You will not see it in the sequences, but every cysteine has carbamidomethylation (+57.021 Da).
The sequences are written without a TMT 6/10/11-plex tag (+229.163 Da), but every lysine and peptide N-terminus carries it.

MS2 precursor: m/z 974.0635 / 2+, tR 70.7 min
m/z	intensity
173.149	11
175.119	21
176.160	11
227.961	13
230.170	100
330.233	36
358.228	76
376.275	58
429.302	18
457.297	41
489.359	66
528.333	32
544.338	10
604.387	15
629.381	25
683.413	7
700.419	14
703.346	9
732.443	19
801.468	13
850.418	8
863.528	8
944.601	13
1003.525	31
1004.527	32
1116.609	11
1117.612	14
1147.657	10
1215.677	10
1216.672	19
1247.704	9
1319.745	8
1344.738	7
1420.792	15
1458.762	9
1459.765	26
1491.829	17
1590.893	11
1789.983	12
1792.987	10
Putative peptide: QVATATSDLVQDIK
Confidence: 99%
Modifications: only the fixed ones
Intensity explained: 73%
Cleavages seen: 12 of 13
Measured neutral mass: 1946.112 Da
Assignments:
m/z 376.275: y1
m/z 489.359: y2
m/z 604.387: y3
m/z 732.443: y4
m/z 944.601: y6
m/z 1247.704: y9
m/z 358.228: b1
m/z 457.297: b2
m/z 528.333: b3
m/z 629.381: b4
m/z 700.419: b5
m/z 801.468: b6
m/z 1003.525: b8
m/z 1116.609: b9
m/z 1215.677: b10
m/z 1458.762: b12
m/z 330.233: a1
m/z 429.302: a2
m/z 230.170: cleaved tag
m/z 1004.527: b8 isotope
m/z 1117.612: b9 isotope

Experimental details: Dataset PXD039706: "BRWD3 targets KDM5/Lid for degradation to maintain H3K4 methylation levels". Derived from Drosophila melanogaster. Conditions of this sample: material: embryos; time: 18-24 h after egg laying; extract: anti-HA immunoprecipitation; mixed conditions: BRWD3-HA IP and Oregon-R control IP, 3 replicates each. Protein cleavage by trypsin. Fragmentation: HCD; instrument: Orbitrap Fusion.